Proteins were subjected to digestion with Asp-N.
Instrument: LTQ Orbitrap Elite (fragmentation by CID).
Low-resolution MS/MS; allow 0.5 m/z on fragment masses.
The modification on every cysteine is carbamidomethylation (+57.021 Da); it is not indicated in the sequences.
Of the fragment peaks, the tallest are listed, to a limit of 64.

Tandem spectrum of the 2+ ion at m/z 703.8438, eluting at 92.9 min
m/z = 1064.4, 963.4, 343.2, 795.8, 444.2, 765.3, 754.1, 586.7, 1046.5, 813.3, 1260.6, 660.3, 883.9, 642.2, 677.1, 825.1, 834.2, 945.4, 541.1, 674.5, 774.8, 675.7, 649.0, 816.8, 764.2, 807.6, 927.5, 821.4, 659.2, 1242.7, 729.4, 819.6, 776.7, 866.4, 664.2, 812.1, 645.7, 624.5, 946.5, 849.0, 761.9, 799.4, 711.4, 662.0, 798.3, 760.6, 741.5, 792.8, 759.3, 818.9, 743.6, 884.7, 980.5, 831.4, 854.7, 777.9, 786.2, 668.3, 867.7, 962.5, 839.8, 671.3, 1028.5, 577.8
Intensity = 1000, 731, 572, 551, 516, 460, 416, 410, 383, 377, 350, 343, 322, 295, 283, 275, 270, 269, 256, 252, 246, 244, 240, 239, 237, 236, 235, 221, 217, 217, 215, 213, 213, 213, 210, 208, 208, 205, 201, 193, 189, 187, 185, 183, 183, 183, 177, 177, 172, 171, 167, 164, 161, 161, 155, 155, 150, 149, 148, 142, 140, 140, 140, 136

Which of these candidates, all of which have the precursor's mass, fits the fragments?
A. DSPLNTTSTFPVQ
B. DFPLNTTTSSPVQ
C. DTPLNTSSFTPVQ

Chosen: C (DTPLNTSSFTPVQ).

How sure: 99%
Peak assignments: {"343.2": "y3+", "444.2": "y4+", "765.3": "y7+", "866.4": "y8+", "980.5": "y9+", "541.1": "b5+", "642.2": "b6+", "729.4": "b7+", "963.4": "b9+", "1064.4": "b10+", "1260.6": "b12+", "798.3": "b8-H2O+", "799.4": "b8-NH3+", "945.4": "b9-H2O+", "1046.5": "b10-H2O+", "1242.7": "b12-H2O+", "946.5": "b9-H2O+ M+1"}